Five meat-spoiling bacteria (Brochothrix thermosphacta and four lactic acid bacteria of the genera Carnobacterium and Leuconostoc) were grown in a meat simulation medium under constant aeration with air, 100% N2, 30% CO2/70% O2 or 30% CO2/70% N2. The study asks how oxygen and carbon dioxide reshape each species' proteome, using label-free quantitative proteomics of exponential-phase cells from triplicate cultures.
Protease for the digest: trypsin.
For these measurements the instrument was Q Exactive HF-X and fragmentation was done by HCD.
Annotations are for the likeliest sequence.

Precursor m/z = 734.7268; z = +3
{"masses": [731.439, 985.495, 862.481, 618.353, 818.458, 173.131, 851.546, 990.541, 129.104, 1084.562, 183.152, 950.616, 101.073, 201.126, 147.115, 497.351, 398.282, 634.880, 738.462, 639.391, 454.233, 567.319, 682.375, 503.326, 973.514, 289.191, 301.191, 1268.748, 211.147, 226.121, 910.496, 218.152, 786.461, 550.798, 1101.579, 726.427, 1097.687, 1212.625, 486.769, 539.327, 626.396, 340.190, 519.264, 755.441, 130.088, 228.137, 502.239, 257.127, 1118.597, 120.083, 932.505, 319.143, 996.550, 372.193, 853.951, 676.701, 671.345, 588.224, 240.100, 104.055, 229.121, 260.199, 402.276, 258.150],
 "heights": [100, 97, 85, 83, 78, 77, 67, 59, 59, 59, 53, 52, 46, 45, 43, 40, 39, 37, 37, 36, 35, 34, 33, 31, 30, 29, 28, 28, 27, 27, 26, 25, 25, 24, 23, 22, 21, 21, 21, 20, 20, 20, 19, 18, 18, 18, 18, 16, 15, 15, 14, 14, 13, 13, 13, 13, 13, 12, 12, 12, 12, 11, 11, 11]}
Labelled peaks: 147.115 [y1 +K]; 218.152 [y2 +A]; 289.191 [y3 +A]; 402.276 [y4 +L]; 503.326 [y5 +T]; 618.353 [y6 +D]; 731.439 [y7 +I]; 862.481 [y8 +M]; 990.541 [y9 +Q]; 1118.597 [y10 +Q]; 398.282 [b4]; 497.351 [b5 +V]; 626.396 [b6 +E]; 755.441 [b7 +E]; 985.495 [b9 +N[Deamidated]D]; 1084.562 [b10 +V]; 1212.625 [b11 +Q]; 129.104 [y1-18]; 130.088 [y1-17]; 201.126 [y2-17]; 973.514 [y9-17]; 486.769 [y9-18^2]; 1101.579 [y10-17]; 550.798 [y10-18^2]; 211.147 [b2-17]; 228.137 [int. VQ]; 229.121 [int. VE]; 257.127 [int. QQ]; 101.073 [imm(Q)]; 104.055 [imm(M)]
Peptide: KVAVVEEN[Deamidated]DVQQMIDTLAAK
Confidence in the match: 95%
Molecular formula: C94H160N24O34S | Bond coverage: 15 of 19 | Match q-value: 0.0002 | Protein: Aldehyde-alcohol dehydrogenase (adhE, A0AAW9JXB7)